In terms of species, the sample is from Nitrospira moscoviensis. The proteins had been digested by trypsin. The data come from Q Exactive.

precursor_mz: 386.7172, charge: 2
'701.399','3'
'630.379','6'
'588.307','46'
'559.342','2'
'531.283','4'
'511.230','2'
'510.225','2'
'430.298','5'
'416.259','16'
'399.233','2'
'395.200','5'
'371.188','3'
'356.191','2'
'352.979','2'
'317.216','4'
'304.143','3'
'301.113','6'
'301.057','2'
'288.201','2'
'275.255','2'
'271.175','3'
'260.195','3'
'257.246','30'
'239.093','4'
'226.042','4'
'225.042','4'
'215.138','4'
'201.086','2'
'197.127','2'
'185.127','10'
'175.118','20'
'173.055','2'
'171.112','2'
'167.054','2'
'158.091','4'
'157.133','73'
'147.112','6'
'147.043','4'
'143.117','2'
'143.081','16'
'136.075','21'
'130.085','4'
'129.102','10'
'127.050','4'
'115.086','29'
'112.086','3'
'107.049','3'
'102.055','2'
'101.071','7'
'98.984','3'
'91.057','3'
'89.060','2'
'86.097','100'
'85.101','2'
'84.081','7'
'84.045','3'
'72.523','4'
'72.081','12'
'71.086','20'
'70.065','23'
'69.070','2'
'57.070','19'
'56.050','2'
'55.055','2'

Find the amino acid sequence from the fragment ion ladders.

Precursor m/z 386.7172 at 2+ works out to 771.420 Da neutral mass.

Take water plus a proton (19.018) as the start and read the y series from the C-terminus:
y1 175.118: +156.100 = R
y2 288.201: +113.083 = L/I
y3 416.259: +128.058 = Q
y4 531.283: +115.024 = D
y5 588.307: +57.024 = G
Between the last y ion and the whole peptide (MH+): 184.12 = possibly A + L/I

Partial sequence: {184.12}GDQLR. L stands for leucine or isoleucine, which have the same mass.

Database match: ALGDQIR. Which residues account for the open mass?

AL weighs 184.121, for the gap of 184.12.
Its calculated mass is 771.424 Da, and the precursor gives 771.420.

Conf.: 0.99
Peaks accounted for:
ion	m/z
imm L/I	86.097
a2	157.133
y5	588.307
y1	175.118
y3	416.259
b2	185.127
imm Q	101.071
int. GDQ	301.113
y1-NH3	158.091
y4	531.283
y2-NH3	271.175
imm Q-NH3	84.045
imm R-NH3	112.086
int. LG	171.112
int. GD	173.055
y2	288.201
int. LG-CO	143.117
y3-NH3	399.233